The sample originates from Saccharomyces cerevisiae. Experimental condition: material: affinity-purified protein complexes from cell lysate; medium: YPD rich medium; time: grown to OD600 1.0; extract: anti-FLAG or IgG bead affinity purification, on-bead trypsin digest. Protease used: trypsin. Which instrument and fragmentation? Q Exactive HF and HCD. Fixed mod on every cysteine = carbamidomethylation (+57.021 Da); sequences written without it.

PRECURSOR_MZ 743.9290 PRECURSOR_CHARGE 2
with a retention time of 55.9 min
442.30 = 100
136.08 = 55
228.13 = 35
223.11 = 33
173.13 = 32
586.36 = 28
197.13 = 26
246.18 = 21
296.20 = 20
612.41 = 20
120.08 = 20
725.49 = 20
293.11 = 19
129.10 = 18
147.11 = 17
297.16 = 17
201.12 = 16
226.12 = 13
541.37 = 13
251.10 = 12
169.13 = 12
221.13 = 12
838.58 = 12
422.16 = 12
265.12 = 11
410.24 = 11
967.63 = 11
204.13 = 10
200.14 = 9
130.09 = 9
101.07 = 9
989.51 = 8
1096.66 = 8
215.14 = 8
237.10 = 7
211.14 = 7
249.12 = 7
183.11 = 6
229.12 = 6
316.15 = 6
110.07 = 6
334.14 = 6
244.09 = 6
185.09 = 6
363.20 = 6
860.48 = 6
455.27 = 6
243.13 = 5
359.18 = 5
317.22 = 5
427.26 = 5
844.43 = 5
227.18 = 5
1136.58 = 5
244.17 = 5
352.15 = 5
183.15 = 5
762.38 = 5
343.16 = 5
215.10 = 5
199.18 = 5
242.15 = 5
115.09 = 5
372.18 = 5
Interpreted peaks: y1 +K (147.11) | y2 +V (246.18) | y4 +PV (442.30) | y5 +V (541.37) | y6 +A (612.41) | y7 +L (725.49) | y8 +L (838.58) | y9 +E (967.63) | y10 +E (1096.66) | b3 +AGV (228.13) | y1-18 (129.10) | y1-17 (130.09) | a2 (101.07) | a3 (200.14) | int. VP-28 (169.13) | int. VP (197.13) | int. LL-28 (199.18) | int. EL-28 (215.14) | int. LL (227.18) | int. EL (243.13) | int. YE-28 (265.12) | int. YE (293.11) | int. VPV (296.20) | int. EEL (372.18) | int. YEE (422.16) | imm(Y) (136.08)
Interpretation: AGVYEELLAVPVVK
Probability correct: 99%
Mods: none | Chemical formula: C70H115N15O20 | Calculated mass: 1485.8443 Da | Precursor mass error: -0.6 ppm | Share of listed intensity explained: 57% | Backbone bonds with an ion: 10 of 13 | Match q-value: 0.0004 | From protein: Putative proline--tRNA ligase YHR020W (YHR020W, P38708) | Residues: 365-378 | Neutral mass: 1485.843 Da | Peptide ends: one end was not made by the enzyme